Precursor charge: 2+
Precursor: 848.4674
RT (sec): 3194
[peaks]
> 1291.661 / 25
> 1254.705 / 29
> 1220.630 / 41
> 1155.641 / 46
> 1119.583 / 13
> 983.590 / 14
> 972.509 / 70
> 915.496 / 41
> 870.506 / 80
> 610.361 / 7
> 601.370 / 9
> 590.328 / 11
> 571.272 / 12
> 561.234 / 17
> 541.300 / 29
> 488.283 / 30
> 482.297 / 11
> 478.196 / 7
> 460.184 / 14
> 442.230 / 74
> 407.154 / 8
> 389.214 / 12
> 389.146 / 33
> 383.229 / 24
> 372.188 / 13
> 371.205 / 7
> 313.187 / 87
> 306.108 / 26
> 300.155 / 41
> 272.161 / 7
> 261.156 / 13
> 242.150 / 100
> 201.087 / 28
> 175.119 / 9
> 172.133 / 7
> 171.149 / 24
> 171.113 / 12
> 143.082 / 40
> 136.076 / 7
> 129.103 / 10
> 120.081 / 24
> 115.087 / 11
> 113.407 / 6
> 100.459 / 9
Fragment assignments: 261.156 (y2 +NK) | 389.214 (y3 +Q) | 488.283 (y4 +V) | 601.370 (y5 +L) | 870.506 (y8 +PTA) | 983.590 (y9 +I) | 1155.641 (y11 +GD) | 1254.705 (y12 +V) | 143.082 (b1 +(+43.01)-V) | 242.150 (b2 +V) | 313.187 (b3 +A) | 442.230 (b4 +E) | 541.300 (b5 +V) | 129.103 (y1-H2O) | 371.205 (y3-H2O) | 372.188 (y3-NH3) | 115.087 (a1) | 171.113 (internal-VA) | 201.087 (internal-AE) | 300.155 (internal-VAE) | 383.229 (internal-IPTA) | 482.297 (internal-PTALV)
Interpretation: (+43.01)-VVAEVGDIPTALVQNK - high
Modifications: carbamylation on the N-terminus; Molecular formula: C74H126N20O25; Calculated monoisotopic mass: 1694.9203 Da; Precursor error: -0.0 ppm; Bond coverage: 11 of 15; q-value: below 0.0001; Protein's organism: Mus musculus; Measured neutral mass: 1694.920 Da; Stretches of unproven order: G6-D7, P9-A11, N15-K16

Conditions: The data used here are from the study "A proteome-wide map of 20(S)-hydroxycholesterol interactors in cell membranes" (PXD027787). The specimen is from Mus musculus. Experimental condition: strain: NIH3T3; material: cell lysate; extract: biotinylated 20(S)-hydroxycholesterol probe pulldown. Protein digestion was performed with trypsin. Frag. method: HCD.